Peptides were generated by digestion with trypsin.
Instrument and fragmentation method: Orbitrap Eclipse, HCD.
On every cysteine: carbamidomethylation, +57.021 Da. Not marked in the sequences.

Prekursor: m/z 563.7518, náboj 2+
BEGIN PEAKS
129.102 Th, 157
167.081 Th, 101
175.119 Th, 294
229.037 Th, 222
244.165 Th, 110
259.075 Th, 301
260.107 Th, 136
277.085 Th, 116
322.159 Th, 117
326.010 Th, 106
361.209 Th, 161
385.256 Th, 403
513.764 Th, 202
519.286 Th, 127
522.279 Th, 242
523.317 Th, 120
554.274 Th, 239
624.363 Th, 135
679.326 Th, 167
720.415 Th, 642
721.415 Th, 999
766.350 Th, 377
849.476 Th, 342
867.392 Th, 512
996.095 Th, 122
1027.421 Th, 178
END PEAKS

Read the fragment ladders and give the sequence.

In neutral form, the 2+ precursor at m/z 563.7518 has a mass of 1125.489 Da.

y ions, from the C-terminus, starting at water plus a proton (19.018):
y1 175.119: +156.101 = R
y ion 519.286: +344.167 = a gap (residues unknown)
y ion 679.326: +160.040 = C(+57.02)
y ion 766.350: +87.024 = S
y ion 867.392: +101.042 = T
y ion 1027.421: +160.029 = C(+57.02)
The gap from the last y ion to the whole peptide (MH+) is 99.08, which corresponds to V

Result: VCTSC[gap 344.167]R, incomplete where a mass is shown.

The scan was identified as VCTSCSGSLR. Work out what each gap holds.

344.167 = SGSL (calculated 344.170)
Its calculated mass is 1125.491 Da, and the precursor gives 1125.489.

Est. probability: 0.99
Peaks accounted for: 175.119 [y1 +R]; 519.286 [y5]; 679.326 [y6 +C]; 766.350 [y7 +S]; 867.392 [y8 +T]; 1027.421 [y9 +C]; 260.107 [b2 +VC]